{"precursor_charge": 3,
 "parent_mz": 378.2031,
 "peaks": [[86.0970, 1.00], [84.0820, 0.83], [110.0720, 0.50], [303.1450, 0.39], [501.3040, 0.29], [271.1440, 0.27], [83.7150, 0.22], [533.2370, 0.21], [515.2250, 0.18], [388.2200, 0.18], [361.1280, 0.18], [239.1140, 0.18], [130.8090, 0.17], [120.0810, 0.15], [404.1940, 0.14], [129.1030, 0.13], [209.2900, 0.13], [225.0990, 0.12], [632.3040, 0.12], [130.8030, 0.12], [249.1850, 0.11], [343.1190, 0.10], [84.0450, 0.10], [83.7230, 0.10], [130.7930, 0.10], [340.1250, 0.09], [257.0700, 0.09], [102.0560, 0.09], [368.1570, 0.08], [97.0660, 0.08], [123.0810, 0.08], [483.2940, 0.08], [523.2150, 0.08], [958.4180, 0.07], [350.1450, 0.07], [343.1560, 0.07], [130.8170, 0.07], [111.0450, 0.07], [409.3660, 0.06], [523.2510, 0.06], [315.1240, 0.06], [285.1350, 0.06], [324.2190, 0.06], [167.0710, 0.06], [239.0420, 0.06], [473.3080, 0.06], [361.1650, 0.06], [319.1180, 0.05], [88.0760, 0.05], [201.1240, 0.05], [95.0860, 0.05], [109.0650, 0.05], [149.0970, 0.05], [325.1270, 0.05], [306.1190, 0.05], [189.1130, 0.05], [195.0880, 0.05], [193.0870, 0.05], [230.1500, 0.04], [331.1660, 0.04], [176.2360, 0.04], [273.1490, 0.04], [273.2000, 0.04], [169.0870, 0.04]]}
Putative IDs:
1. KTTGIVETHF (confidence 99%)
Formula: C51H81N13O16
Theoretical neutral mass: 1131.5924 Da
Error: -4.4 ppm
Matched intensity: 55%
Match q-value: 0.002
Order not shown by the fragments: K1-T2, T3-G4, H9-F10
Fragment assignments: 86.0970 -> L/I immonium; 84.0820 -> K-17 immonium; 110.0720 -> H immonium; 303.1450 -> y2; 501.3040 -> b5; 533.2370 -> y4; 515.2250 -> y4-18; 388.2200 -> b4; 120.0810 -> F immonium; 404.1940 -> y3; 632.3040 -> y5; 84.0450 -> E-18 immonium; 102.0560 -> E immonium; 368.1570 -> internal ETH; 483.2940 -> b5-18; 350.1450 -> internal ETH-18; 285.1350 -> y2-18; 473.3080 -> a5; 230.1500 -> b2

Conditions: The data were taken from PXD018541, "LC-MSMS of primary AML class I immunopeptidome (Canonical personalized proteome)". The specimen is from Homo sapiens. Conditions of this sample: material: leukemic blasts; clinical group: acute myeloid leukemia; extract: MHC class I peptides. The peptides went into the measurement without being digested by a protease. Mass spectrometer: Q Exactive HF.